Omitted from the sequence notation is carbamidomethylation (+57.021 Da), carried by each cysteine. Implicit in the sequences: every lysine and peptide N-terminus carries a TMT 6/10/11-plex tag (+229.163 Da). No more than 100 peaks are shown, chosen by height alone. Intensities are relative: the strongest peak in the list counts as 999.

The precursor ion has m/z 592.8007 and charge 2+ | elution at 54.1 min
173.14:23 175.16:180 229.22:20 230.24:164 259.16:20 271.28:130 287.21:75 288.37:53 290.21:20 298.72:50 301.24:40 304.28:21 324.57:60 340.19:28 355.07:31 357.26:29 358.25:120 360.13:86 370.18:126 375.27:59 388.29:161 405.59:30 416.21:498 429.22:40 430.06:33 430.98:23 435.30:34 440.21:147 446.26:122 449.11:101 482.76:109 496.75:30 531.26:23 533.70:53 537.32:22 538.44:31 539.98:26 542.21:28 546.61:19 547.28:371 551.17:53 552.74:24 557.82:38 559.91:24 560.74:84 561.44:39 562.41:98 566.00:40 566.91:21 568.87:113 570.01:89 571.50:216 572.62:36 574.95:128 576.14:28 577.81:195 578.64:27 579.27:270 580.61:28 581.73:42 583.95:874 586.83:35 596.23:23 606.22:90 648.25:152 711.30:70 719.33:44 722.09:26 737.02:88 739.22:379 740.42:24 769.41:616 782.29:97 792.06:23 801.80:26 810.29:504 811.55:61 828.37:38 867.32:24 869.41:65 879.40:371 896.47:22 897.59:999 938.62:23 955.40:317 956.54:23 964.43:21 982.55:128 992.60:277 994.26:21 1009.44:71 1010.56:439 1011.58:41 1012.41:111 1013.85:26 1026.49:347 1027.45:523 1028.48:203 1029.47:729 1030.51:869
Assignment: GEYCASLR, probability 99%
PTMs: only the fixed ones; Monoisotopic mass: 1183.5858 Da; Error: +0.8 ppm; Matched intensity: 46%; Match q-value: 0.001; From protein: AP-3 complex subunit beta (PAPYR_3863, A0ABQ8URH9); Residues: 549-556; Protein's organism: Paratrimastix pyriformis; Observed mass: 1183.587 Da; Cleavage: one end was not made by the enzyme; Order not fixed by the main ion series: none
Fragment assignments: 175.16 y1, 259.16 a1, 271.28 y2-NH3, 287.21 b1, 357.26 y3-H2O, 358.25 y3-NH3, 375.27 y3, 388.29 a2, 416.21 b2, 429.22 y4-NH3, 446.26 y4, 579.27 b3, 583.95 parent-H2O++, 606.22 y5, 739.22 b4, 740.42 b4 isotope, 769.41 y6, 810.29 b5, 879.40 b6-H2O, 897.59 b6, 992.60 b7-H2O, 1010.56 b7, 1011.58 b7 isotope

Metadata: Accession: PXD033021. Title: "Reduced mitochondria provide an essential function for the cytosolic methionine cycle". The material is from Paratrimastix pyriformis. Recorded for this sample: material: cells; tmt channels: differential centrifugation subcellular fractions (LOPIT). Enzyme: trypsin. For these measurements the instrument was Orbitrap Fusion and fragmentation was done by CID. Fragment m/z values are accurate only to about 0.5.